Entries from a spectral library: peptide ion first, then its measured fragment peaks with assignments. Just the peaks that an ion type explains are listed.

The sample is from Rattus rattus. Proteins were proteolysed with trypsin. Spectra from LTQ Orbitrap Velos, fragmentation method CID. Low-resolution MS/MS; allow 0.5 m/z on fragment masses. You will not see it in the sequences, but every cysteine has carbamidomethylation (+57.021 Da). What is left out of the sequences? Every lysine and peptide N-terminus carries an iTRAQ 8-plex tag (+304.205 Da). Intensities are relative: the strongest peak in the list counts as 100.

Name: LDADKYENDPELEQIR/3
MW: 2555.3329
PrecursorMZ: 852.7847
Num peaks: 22
416.40 4 y3
417.42 2 y3 13C
418.40 8 b1
533.35 23 b2
534.34 4 b2 13C
604.43 3 b3
658.37 14 y5 or b6^2
719.50 24 b4
720.51 6 b4 13C
722.77 9 b7^2
779.42 4 b8^2
866.65 3 y7-H2O
884.59 100 y7
919.81 23 y12^2
950.12 4 b11^2
999.63 3 y8
1000.63 2 y8 13C
1012.85 15 y14^2
1113.59 4 y9
1114.64 3 y9 13C
1126.52 16 b14-H2O^2 or b14-NH3^2
1135.32 2 b14^2
Est. probability: 99%

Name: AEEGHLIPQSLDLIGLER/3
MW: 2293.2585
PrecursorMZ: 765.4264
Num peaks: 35
376.40 4 b1
414.90 84 b5^2
471.44 86 b6^2
474.33 14 y4
475.33 3 y4 13C
477.36 2 a2
505.36 9 b2
527.99 47 b7^2
587.36 9 y5
588.43 3 y5 13C
612.17 11 y11-H2O^2
621.16 89 y11^2
634.40 14 b3
635.38 3 b3 13C
691.46 35 b4
692.45 8 b4 13C
700.52 17 y6
701.52 5 y6 13C
798.17 10 b12^2
815.49 18 y7
816.64 7 y7 13C
828.51 29 b5
829.51 8 b5 13C
928.65 11 y8
929.71 8 y8 13C
941.61 19 b6
942.62 6 b6 13C
1015.67 27 y9
1016.69 14 y9 13C
1054.66 81 b7
1055.62 37 b7 13C
1240.69 100 y11
1241.68 70 y11 13C
1353.80 7 y12
1354.77 6 y12 13C
Est. probability: 99%

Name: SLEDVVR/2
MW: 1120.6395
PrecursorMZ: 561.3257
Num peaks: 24
175.10 22 y1
257.25 7 y2-NH3
274.27 6 y2
373.37 99 y3
374.37 30 y3 13C
392.33 12 b1
471.34 4 y4-NH3
477.45 4 a2
488.35 34 y4
489.34 7 y4 13C
505.36 8 b2
616.51 8 b3-H2O
617.37 13 y5
618.43 4 y5 13C
634.47 23 b3
635.49 6 b3 13C
730.55 30 y6
749.49 100 b4
750.48 23 b4 13C
848.56 33 b5
849.51 12 b5 13C
929.61 4 b6-H2O
947.62 20 b6
948.60 9 b6 13C
Est. probability: 99%

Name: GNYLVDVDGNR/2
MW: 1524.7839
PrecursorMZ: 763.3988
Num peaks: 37
346.28 97 y3
362.36 10 b1
461.37 5 y4
476.34 22 b2
477.31 5 b2 13C
542.33 4 y5-H2O
543.29 6 y5-NH3
560.31 92 y5
561.31 22 y5 13C
611.41 15 a3
639.44 42 b3
640.44 12 b3 13C
658.41 7 y6-NH3
675.36 27 y6
676.42 6 y6 13C
724.59 14 a4
734.44 6 b4-H2O
735.53 7 b4-NH3
774.51 17 y7
775.57 5 y7 13C
851.60 34 b5
852.59 11 b5 13C
869.54 4 y8-H2O
887.60 24 y8
888.58 7 y8 13C
949.60 7 b6-NH3
966.61 100 b6
967.58 42 b6 13C
1050.62 17 y9
1051.70 6 y9 13C
1065.69 11 b7
1066.75 4 b7 13C
1163.60 5 b8-NH3
1164.62 13 y10
1165.62 5 y10 13C
1180.65 68 b8
1181.63 35 b8 13C
Est. probability: 99%

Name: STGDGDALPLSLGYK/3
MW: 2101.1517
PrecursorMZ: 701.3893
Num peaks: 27
451.39 24 y1
452.39 3 y1 13C
511.40 7 b8^2
541.47 35 y7^2
559.93 13 b9^2
614.39 37 y2
615.43 7 y2 13C
653.40 2 y3-H2O
660.03 8 b11^2
671.46 91 y3
672.43 19 y3 13C
736.11 3 b13-H2O^2
745.18 30 b13^2
784.54 12 y4
785.57 3 y4 13C
826.68 6 b14^2
837.46 2 b6
871.61 11 y5
872.62 3 y5 13C
908.49 18 b7
909.47 5 b7 13C
1021.55 100 b8
1022.54 33 b8 13C
1081.69 12 y7
1082.67 6 y7 13C
1231.65 3 b10
1232.68 1 b10 13C
Est. probability: 99%